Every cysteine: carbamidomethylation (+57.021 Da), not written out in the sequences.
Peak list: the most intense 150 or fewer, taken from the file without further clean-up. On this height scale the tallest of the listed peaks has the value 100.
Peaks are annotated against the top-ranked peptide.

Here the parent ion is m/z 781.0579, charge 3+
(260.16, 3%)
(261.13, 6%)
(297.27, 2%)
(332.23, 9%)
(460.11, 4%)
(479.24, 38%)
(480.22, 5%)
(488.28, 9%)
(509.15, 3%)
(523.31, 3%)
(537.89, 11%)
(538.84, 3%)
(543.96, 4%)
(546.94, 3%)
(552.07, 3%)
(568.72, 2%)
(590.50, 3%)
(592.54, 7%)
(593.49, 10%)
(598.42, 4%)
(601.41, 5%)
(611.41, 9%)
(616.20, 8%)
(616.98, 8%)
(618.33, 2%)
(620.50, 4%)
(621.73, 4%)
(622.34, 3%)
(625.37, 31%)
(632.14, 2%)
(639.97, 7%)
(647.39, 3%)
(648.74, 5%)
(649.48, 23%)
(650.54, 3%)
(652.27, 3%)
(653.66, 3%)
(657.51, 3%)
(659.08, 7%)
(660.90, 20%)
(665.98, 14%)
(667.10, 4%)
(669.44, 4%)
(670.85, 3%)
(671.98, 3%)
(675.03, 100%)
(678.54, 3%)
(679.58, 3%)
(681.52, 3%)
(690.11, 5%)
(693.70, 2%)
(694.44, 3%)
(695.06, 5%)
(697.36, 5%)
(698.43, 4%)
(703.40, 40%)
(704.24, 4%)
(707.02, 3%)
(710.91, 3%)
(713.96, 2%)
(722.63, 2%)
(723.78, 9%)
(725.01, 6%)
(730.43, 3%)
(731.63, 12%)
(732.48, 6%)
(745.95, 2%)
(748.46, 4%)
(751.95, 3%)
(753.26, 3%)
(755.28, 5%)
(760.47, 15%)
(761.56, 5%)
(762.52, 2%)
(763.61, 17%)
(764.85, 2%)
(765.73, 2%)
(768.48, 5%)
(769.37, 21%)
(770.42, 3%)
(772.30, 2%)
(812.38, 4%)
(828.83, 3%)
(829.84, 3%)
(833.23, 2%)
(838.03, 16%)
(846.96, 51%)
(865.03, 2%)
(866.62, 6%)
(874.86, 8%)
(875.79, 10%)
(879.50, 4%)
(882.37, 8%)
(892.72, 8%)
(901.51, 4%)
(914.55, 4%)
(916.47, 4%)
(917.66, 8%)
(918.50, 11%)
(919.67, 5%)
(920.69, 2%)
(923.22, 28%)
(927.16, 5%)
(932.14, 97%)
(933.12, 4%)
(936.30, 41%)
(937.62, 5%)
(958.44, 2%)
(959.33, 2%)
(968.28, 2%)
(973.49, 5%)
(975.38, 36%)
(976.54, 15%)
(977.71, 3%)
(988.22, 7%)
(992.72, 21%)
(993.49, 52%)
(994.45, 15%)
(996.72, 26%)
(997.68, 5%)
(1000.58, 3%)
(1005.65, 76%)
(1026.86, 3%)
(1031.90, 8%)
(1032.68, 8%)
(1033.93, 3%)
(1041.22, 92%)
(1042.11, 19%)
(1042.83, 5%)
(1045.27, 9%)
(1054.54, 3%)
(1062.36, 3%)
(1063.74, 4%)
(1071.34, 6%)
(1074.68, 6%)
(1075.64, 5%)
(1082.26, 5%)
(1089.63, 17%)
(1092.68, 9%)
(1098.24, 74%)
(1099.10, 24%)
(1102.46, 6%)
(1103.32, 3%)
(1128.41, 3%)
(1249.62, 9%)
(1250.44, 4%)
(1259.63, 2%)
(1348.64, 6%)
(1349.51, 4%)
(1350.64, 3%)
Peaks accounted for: 261.13 (y2) | 332.23 (y3) | 479.24 (y4) | 879.50 (y8) | 936.30 (y9) | 993.49 (y10) | 1092.68 (y11) | 769.37 (b7) | 882.37 (b8) | 1102.46 (b10) | 1249.62 (b11) | 625.37 (b11^2) | 1348.64 (b12) | 675.03 (b12^2) | 703.40 (b13^2) | 846.96 (b16^2) | 875.79 (b17^2) | 932.14 (b18^2) | 1005.65 (b19^2) | 1041.22 (b20^2) | 1098.24 (b21^2) | 760.47 (y7-18) | 918.50 (y9-18) | 537.89 (y11-18^2) | 611.41 (y12-18^2) | 652.27 (b6-18) | 665.98 (b12-18^2) | 838.03 (b16-18^2) | 996.72 (b19-18^2 or y19^2) | 480.22 (y4 13C) | 761.56 (y7-18 13C) | 770.42 (b7 13C) | 919.67 (y9-18 13C) | 994.45 (y10 13C) | 1103.32 (b10 13C) | 1250.44 (b11 13C) | 1349.51 (b12 13C)
First choice: AYNPHSVLYGFVGGTEGLFANK - very strong, 99%
Theoretical neutral mass: 2340.1539 Da | Mass error: -0.9 ppm | Share of listed intensity explained: 59% | Bonds covered: 13 of 21

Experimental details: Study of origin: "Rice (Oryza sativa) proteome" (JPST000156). The sample analysed here came from Oryza sativa. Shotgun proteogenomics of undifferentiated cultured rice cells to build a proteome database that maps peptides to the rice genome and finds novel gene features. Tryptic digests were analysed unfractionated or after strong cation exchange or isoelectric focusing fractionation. The sample: material: undifferentiated cultured cells; extract: tryptic digest. Peptides were produced with trypsin as the protease. Acquisition instrument: LTQ Orbitrap. MS2 resolution: low (0.5 m/z tolerance).